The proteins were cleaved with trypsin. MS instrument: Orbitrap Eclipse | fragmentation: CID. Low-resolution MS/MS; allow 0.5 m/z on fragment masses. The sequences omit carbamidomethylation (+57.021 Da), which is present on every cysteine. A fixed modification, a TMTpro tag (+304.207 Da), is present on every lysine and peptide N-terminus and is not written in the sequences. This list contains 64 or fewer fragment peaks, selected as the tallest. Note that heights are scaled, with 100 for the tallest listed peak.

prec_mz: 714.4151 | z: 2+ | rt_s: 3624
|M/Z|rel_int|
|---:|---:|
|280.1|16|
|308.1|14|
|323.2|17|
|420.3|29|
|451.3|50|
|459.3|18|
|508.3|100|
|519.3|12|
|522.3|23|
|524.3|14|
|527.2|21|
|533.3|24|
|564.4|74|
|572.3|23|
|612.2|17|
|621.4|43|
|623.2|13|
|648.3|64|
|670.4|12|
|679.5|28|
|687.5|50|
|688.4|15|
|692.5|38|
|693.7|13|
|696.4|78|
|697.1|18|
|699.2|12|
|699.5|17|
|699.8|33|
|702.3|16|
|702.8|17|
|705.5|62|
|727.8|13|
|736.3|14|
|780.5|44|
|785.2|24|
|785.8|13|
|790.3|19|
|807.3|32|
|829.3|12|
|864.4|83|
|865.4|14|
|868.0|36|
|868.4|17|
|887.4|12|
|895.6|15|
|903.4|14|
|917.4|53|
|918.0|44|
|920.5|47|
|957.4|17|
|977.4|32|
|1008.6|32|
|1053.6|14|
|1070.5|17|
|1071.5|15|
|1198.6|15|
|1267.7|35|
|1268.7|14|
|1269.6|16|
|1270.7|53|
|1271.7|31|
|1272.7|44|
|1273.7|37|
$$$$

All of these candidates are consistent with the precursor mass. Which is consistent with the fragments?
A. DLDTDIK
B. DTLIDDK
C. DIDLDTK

Answer: A

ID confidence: confident, 99%
Labelled peaks:
451.3,y1+
564.4,y2+
679.5,y3+
780.5,y4+
895.6,y5+
1008.6,y6+
420.3,b1+
533.3,b2+
648.3,b3+
864.4,b5+
977.4,b6+
705.5,parent-H2O++
865.4,b5+ 13C